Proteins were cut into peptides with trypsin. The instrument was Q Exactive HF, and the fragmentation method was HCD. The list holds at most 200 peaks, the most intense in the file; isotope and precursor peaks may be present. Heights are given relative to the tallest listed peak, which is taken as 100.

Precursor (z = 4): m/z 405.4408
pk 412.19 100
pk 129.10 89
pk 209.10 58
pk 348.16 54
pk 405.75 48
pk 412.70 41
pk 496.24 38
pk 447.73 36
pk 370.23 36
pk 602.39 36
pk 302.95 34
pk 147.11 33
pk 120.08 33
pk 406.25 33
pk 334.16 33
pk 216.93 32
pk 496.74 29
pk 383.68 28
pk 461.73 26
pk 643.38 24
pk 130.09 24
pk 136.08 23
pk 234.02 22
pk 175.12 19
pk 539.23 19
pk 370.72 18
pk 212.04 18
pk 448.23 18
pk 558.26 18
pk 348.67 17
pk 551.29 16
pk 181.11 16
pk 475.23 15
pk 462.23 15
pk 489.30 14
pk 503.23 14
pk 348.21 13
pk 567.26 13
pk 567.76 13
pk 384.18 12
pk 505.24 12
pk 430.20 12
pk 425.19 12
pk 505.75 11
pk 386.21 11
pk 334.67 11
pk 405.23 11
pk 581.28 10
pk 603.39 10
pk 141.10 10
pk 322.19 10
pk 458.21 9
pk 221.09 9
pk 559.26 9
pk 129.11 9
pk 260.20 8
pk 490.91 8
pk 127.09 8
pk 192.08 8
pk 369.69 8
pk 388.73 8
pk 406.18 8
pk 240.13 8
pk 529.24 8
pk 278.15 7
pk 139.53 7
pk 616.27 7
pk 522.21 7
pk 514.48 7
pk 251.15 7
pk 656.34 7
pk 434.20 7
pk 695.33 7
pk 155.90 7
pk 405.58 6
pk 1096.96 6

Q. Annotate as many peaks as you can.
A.
147.11: y1
278.15: y2
425.19: y3
539.23: y4
430.20: b4
558.26: b6
695.33: b7
348.16: b7++
383.68: b8++
412.19: b9++
461.73: b10++
505.24: b11++
129.10: y1-H2O
130.09: y1-NH3
475.23: y4-CH4SO
522.21: y4-NH3
496.24: b11-H2O++
129.11: immonium R
348.67: b7++ 13C
384.18: b8++ 13C
412.70: b9++ 13C
462.23: b10++ 13C
496.74: b11-H2O++ 13C
559.26: b6 13C

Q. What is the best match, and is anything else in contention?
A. SRADAGHAGVSANM(ox)MK, good, 85% / SRADAGHAGVSANMM(ox)K, speculative, 15%
The peaks do not settle the modification site.

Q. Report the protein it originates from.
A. Spindlin-1 (SPIN1, Q9Y657), residues 13 to 28.

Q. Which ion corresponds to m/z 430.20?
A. m/z: 430.20 | Ion: b4 | Description: the first 4 residues (SRAD), charge 1+

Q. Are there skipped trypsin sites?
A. 1 missed, following R2.

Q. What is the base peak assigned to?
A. m/z 412.19 corresponds to b9++, i.e. the first 9 residues (SRADAGHAG), charge 2+.